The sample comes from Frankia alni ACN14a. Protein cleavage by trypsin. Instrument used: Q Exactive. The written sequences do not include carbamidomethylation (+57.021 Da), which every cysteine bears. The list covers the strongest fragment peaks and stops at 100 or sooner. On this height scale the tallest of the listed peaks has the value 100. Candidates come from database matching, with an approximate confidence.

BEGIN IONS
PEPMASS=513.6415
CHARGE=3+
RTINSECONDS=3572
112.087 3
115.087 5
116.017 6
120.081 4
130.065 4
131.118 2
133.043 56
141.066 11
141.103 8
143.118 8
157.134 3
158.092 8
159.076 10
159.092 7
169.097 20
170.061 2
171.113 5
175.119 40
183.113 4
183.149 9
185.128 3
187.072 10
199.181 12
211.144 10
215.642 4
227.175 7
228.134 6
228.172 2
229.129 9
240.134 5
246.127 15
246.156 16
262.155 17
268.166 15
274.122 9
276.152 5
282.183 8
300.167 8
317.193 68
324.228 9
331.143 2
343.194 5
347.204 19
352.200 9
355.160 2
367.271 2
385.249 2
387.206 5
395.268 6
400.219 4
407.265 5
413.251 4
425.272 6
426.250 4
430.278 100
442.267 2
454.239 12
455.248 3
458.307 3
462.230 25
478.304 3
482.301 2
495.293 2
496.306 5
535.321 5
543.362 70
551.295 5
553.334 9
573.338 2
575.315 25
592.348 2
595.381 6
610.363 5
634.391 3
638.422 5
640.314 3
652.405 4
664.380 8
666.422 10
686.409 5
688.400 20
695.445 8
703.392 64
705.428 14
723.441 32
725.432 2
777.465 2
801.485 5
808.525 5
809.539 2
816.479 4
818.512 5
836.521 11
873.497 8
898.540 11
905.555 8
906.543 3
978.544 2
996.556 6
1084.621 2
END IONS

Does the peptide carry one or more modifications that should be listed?
Modifications to report: none.

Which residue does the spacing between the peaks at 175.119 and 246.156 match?
The residue mass of alanine (A) is 71.037, which matches the gap of 71.037.

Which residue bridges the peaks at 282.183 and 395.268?
Observed difference: 113.085. Matching residue: leucine or isoleucine (L/I). Residue mass: 113.084.

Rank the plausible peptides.
APLLTGLGLCLLAAR
Estimated confidence: confident, 99%
Close rivals: none

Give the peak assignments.
imm. R-NH3 112.087
imm. C(cam) 133.043
internal TG-H2O 141.066
a2 141.103
internal GL-CO 143.118
internal LA-CO 157.134
y1-NH3 158.092
internal TG 159.076
b2 169.097
internal GL 171.113
y1 175.119
internal PL-CO 183.149
internal LA 185.128
internal LL-CO 199.181
internal PL 211.144
y4^2 215.642
internal LL 227.175
internal GLG 228.134
y2-NH3 229.129
internal LC-CO 246.127
y2 246.156
internal LC 274.122
b3 282.183
y3-NH3 300.167
y3 317.193
internal PLL 324.228
internal GLC 331.143
y6^2 352.200
a4 367.271
internal LCL 387.206
b4 395.268
y4-NH3 413.251
y4 430.278
b5-H2O 478.304
internal PLLTG 482.301
b6-H2O 535.321
y5 543.362
b6 553.334
internal PLLTGL 595.381
a7 638.422
b7 666.422
a8 695.445
y6 703.392
b8-H2O 705.428
b8 723.441
y14-H2O^2 725.432
a9 808.525
y7 816.479
b9-H2O 818.512
b9 836.521
y8 873.497
b10-H2O 978.544
b10 996.556
Probably mixed in: ADPAVWPLLLDATR, 3+, precursor 513.28. Ions: b2 187.072, y3 347.204, b4 355.160, y4 462.230, y5 575.315, b6 640.314, y6 688.400, y7 801.485, y8 898.540, y9 1084.621